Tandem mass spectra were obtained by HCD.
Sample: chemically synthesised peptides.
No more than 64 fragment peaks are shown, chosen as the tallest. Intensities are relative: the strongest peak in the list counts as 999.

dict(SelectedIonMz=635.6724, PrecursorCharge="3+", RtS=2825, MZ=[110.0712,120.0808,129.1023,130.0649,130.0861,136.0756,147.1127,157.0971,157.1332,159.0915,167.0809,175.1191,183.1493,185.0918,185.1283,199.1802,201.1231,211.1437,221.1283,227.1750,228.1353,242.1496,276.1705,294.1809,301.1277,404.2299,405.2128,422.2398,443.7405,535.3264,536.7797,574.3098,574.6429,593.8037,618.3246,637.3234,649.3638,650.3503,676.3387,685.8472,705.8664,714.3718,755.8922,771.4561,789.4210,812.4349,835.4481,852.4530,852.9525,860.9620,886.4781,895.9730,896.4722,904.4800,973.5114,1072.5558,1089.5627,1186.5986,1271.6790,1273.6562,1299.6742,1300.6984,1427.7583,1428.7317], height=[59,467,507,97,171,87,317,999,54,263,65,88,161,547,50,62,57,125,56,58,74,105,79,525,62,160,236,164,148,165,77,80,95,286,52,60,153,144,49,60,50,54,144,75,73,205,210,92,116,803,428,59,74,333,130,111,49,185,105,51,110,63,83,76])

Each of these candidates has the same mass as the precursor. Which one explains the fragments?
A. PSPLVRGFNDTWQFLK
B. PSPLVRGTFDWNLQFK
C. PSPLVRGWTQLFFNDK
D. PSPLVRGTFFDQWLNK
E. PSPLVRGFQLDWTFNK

B.

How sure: almost certain, 99%
Fragment ions: y1 at 147.1127, y2 at 294.1809, y3 at 422.2398, y4 at 535.3264, y5 at 649.3638, y6 at 835.4481, y12++ at 755.8922, y13++ at 812.4349, y14++ at 860.9620, y14+++ at 574.3098, y15++ at 904.4800, b2 at 185.0918, b12++ at 685.8472, y1-H2O at 129.1023, y1-NH3 at 130.0861, y2-H2O at 276.1705, y3-H2O at 404.2299, y3-NH3 at 405.2128, y14-NH3++ at 852.4530, y15-NH3++ at 895.9730, b2-H2O at 167.0809, a2 at 157.0971, internal PL-CO at 183.1493, internal PL at 211.1437, internal NL at 228.1353, internal LQ at 242.1496, internal WN at 301.1277, imm. F at 120.0808, imm. W at 159.0915, y14+++ M+1 at 574.6429, y14-NH3++ M+1 at 852.9525, y15-NH3++ M+1 at 896.4722